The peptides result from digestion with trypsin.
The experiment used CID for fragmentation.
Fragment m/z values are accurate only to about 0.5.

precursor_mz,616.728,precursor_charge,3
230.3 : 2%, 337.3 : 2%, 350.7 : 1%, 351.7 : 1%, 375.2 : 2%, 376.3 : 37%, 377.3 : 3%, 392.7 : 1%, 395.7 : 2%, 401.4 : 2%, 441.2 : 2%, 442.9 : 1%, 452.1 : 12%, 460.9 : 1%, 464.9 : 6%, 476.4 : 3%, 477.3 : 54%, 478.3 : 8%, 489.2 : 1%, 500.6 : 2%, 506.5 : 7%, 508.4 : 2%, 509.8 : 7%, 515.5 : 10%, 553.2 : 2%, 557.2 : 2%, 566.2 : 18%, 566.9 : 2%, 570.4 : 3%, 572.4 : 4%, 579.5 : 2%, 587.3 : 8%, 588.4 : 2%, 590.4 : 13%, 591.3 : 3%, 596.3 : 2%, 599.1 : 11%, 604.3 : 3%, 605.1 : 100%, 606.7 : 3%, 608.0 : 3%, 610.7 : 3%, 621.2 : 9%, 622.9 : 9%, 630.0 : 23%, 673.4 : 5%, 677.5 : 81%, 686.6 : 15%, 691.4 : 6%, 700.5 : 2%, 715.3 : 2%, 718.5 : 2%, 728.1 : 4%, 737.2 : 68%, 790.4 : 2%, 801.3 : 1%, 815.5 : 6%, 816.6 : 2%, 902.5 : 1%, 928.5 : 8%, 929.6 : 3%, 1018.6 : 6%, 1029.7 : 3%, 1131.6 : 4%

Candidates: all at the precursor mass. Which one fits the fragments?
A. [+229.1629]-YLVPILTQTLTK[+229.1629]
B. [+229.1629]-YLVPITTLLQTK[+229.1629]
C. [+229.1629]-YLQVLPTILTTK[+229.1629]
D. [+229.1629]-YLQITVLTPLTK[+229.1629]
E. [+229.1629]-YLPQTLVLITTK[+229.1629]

Option A: [+229.1629]-YLVPILTQTLTK[+229.1629]. Matched fragment ions of the b and y series: 11 for A, 7 for B, 6 for C, 7 for D and 8 for E.

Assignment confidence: 99%
Assignments:
376.3  y1
377.3  y1 iso1
464.9  b6++
477.3  y2
508.4  y7-H2O++
515.5  b7++
570.4  b8-H2O++
572.4  y3-H2O
579.5  b8++
587.3  b3-H2O
588.4  b3-H2O iso1
590.4  y3
591.3  y3 iso1
610.7  precursor-H2O+++
630.0  b9++
673.4  y4-H2O
677.5  b10-H2O++
686.6  b10++
691.4  y4
737.2  b11++
815.5  b5
816.6  b5 iso1
928.5  b6
929.6  b6 iso1
1029.7  b7